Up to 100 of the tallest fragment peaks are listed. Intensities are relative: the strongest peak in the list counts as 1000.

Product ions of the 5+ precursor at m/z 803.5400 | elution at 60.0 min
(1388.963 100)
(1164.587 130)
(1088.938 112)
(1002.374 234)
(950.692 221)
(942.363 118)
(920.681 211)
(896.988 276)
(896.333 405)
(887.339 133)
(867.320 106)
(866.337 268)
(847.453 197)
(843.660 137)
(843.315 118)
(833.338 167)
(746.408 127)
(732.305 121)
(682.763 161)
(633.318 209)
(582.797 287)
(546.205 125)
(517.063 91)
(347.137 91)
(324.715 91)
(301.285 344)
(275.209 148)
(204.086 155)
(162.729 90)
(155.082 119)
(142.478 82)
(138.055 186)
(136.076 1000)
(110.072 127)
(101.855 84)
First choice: C[+57.0215]ALGSHGC[+57.0215]Q[-17.0265]HIC[+57.0215]VSDGAASYHC[+57.0215]DC[+57.0215]YPGYTLNEDKK
How sure: 35%
Measured neutral mass: 4012.664 Da
Fragment annotation: 110.072: immonium H, 136.076: immonium Y, 155.082: internal PG, 275.209: y2, 347.137: internal C[+57.0215]VS, 546.205: b10^2+, 582.797: y10^2+, 633.318: y5, 682.763: b12^2+, 732.305: b13^2+, 746.408: y6, 833.338: b15^2+, 843.315: b8, 847.453: y7, 896.333: b24^3+, 950.692: b25^3+, 1164.587: y10

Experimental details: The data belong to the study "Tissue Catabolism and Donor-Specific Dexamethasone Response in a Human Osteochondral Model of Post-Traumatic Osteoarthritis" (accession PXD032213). The sample was prepared from Homo sapiens. Recorded for this sample: material: articular cartilage; clinical group: normal (Collins grade 0-1); treatment: no treatment; time: 21 days culture; medium: low-glucose phenol red-free DMEM. For digestion, trypsin was used. Spectra were recorded on Q Exactive HF-X using HCD fragmentation.